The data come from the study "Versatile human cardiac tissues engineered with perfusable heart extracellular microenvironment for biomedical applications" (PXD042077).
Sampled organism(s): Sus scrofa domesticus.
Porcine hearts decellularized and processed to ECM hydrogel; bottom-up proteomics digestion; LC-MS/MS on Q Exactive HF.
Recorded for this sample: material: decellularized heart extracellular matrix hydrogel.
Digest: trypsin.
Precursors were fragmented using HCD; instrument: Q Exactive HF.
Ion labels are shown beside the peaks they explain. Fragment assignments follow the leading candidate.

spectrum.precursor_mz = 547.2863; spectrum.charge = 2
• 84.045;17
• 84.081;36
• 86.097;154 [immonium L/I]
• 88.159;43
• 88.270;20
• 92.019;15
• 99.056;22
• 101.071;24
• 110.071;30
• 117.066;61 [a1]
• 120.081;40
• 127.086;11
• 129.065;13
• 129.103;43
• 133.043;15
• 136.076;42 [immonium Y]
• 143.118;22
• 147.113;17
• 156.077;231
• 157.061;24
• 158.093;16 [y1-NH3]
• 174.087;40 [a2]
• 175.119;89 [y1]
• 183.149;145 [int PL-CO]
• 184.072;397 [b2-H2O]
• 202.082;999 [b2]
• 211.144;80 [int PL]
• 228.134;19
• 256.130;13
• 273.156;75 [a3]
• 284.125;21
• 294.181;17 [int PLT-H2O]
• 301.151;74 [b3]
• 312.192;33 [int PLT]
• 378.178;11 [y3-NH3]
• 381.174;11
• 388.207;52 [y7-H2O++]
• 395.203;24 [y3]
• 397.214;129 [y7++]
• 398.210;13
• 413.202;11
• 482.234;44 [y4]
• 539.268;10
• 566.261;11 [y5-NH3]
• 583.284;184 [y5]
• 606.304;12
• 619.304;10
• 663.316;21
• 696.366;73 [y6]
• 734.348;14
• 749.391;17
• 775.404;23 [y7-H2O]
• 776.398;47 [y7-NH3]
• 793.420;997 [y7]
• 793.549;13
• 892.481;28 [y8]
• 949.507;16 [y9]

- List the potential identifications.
  [+57.0215]-SGVPLTSGYR (highly likely)

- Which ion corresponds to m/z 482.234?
  That peak, m/z 482.234, is y4: the last 4 residues (SGYR), charge 1+.

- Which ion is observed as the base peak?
  For m/z 202.082, the assignment is b2: the first 2 residues (SG), charge 1+.

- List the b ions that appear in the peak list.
  b2 and b3.